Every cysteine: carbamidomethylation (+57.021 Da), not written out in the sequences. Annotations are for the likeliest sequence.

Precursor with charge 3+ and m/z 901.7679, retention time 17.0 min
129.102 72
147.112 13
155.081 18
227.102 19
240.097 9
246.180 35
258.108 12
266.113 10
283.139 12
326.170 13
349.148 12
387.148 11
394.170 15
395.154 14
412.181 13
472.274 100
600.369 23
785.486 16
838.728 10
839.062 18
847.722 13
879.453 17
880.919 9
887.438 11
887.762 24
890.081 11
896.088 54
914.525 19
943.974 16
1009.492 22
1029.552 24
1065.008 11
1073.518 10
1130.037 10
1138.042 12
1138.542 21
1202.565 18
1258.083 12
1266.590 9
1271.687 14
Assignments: 129.102 y1-H2O, 147.112 y1, 227.102 int. PE, 240.097 int. QE-H2O, 246.180 y2, 258.108 int. QE, 283.139 b2-NH3, 326.170 int. PEV, 387.148 int. QEE, 412.181 b3-NH3, 472.274 y4, 600.369 y5, 785.486 y7, 879.453 y15++, 896.088 prec-NH3+++, 914.525 y8, 943.974 y16++, 1009.492 y17++, 1029.552 y9, 1065.008 y18-NH3++, 1073.518 y18++, 1138.042 y19++, 1138.542 y19++ M+1, 1202.565 y20++, 1258.083 y21-NH3++, 1266.590 y21++, 1271.687 y11
Top hit: [+43.0058]-KQEEQMETEQQNKDEGKKPEVK
How sure: 99%
Modified residues: carbamylation on the N-terminus
Monoisotopic mass: 2702.2817 Da
Explained intensity: 77%
Bond coverage: 15 of 21
Source protein: PC4 and SFRS1-interacting protein (PSIP1, O75475)
Residues: 317-338
Order not fixed by the main ion series: T8-Q11, N12-K13, G16-K17, P19-E20

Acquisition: Sample from Homo sapiens. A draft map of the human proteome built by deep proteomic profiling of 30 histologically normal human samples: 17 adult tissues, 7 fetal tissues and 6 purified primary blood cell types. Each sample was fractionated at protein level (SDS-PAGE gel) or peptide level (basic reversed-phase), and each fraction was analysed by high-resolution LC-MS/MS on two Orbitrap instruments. Sample details: clinical group: histologically normal; time: fetal; material: testis; extract: basic reversed-phase peptide fractionation; method: basic reversed-phase fractionation, LTQ Orbitrap Elite; fraction: 17. The proteins underwent trypsin digestion. For these spectra the fragmentation method was HCD.